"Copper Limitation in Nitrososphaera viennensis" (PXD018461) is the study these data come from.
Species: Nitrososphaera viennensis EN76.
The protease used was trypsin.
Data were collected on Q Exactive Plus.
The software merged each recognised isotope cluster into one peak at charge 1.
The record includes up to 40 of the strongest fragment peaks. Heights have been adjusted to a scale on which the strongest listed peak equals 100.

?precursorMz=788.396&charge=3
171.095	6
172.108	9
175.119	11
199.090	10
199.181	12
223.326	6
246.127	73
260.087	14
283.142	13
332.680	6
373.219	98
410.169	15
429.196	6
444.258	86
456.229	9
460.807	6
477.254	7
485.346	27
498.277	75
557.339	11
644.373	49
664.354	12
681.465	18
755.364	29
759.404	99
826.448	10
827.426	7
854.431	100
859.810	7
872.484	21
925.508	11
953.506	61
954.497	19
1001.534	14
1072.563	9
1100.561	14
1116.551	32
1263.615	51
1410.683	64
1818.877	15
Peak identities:
* 175.119 = y1
* 373.219 = y3
* 444.258 = y4
* 557.339 = y5
* 644.373 = y6
* 759.404 = y7
* 872.484 = y8
* 1001.534 = y9
* 1116.551 = y10
* 1263.615 = y11
* 1410.683 = y12
* 498.277 = b5
* 755.364 = b7
* 854.431 = b8
* 953.506 = b9
* 477.254 = b9^2
* 1100.561 = b10
* 925.508 = a9
* 410.169 = FFD internal
* 456.229 = PC(cam)VV internal
Top candidate: ARQAAPC(cam)VVFFDEIDSIAPTR
Estimated confidence: firm
Mods: carbamidomethylation on C7
Formula: C104H163N29O32S
Monoisotopic mass: 2362.1740 Da
Matched intensity: 75%
Bonds covered: 14 of 20
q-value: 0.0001
Protein: AAA family ATPase, CDC48 subfamily protein (cdc48-6, A0A060HU21)
Protein positions: 539-559
Protein's organism: Nitrososphaera viennensis
Measured neutral mass: 2362.166 Da